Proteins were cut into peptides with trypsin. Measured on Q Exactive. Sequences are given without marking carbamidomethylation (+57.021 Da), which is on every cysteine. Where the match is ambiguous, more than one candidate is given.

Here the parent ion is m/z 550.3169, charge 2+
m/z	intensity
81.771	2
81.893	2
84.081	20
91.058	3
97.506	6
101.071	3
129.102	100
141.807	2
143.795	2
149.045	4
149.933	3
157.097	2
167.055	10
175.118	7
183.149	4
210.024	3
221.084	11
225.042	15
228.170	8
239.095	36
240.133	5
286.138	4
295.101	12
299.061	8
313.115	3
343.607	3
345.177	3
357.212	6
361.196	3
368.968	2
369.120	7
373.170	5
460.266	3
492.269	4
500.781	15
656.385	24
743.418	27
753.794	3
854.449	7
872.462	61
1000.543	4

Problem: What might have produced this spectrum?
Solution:
#1 VKESPVVWR (99%)

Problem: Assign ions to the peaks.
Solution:
imm K-NH3: 84.081
y1: 175.118
b2: 228.170
internal KES: 345.177
b3: 357.212
y2: 361.196
y3: 460.266
y8-NH3^2+: 492.269
y8^2+: 500.781
y5: 656.385
y6: 743.418
y7-H2O: 854.449
y7: 872.462